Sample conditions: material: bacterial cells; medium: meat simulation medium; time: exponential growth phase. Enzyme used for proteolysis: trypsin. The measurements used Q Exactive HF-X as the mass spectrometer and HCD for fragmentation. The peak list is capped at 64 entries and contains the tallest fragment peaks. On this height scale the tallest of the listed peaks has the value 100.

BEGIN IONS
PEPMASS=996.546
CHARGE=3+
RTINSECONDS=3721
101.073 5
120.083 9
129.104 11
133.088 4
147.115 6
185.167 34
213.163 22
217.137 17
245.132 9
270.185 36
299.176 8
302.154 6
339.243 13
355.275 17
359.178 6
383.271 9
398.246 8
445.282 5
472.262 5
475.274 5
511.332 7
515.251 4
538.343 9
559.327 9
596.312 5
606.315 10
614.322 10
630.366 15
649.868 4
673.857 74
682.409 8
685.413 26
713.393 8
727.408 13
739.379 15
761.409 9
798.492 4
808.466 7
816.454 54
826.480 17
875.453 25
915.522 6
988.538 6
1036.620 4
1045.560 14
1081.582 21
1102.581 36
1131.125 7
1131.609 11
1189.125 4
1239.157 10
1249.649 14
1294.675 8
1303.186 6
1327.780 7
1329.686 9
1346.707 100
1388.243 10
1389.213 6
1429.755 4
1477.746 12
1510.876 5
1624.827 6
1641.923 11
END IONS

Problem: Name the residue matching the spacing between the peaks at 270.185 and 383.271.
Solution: A gap of 113.086 fits leucine or isoleucine (L/I), residue mass 113.084.

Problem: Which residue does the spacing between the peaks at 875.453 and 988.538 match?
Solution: Gap: 113.085 | Match: leucine or isoleucine (L/I) | Residue mass: 113.084

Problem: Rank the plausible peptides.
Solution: IVGLQTDVPLKQAFMPFGGINMANNALK
Chance of being right: 0.99

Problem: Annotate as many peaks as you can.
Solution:
* 147.12 = y1
* 445.28 = y4
* 559.33 = y5
* 630.37 = y6
* 761.41 = y7
* 875.45 = y8
* 988.54 = y9
* 1045.56 = y10
* 1102.58 = y11
* 1249.65 = y12
* 1346.71 = y13
* 673.86 = y13++
* 1477.75 = y14
* 739.38 = y14++
* 1624.83 = y15
* 1081.58 = y20++
* 1131.13 = y21++
* 1239.16 = y23++
* 1303.19 = y24++
* 1388.24 = y26++
* 213.16 = b2
* 270.19 = b3
* 383.27 = b4
* 511.33 = b5
* 727.41 = b7
* 826.48 = b8
* 1036.62 = b10
* 682.41 = b13++
* 1510.88 = b14
* 1641.92 = b15
* 129.10 = y1-H2O
* 1329.69 = y13-NH3
* 1294.68 = y24-NH3++
* 808.47 = b8-H2O
* 185.17 = a2
* 355.28 = a4
* 217.14 = PF-CO internal
* 245.13 = PF internal
* 299.18 = GLQ internal
* 302.15 = PFG internal
* 339.24 = PLK internal
* 359.18 = INM internal
* 398.25 = VGLQ internal
* 472.26 = PFGGI internal
* 475.27 = KQAF internal
* 538.34 = PLKQA internal
* 685.41 = PLKQAF internal
* 101.07 = imm. Q
* 120.08 = imm. F

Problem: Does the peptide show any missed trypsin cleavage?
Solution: It contains 1, located after K11.

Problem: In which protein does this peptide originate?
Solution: Formate acetyltransferase (pflB, A0A2R8A076, Carnobacterium divergens), residues 89 to 116.

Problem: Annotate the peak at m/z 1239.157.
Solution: m/z 1239.157: y23++, the last 23 residues (TDVPLKQAFMPFGGINMANNALK), charge 2+.

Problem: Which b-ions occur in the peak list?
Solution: b2, b3, b4, b5, b7, b8, b10, b13, b14 and b15.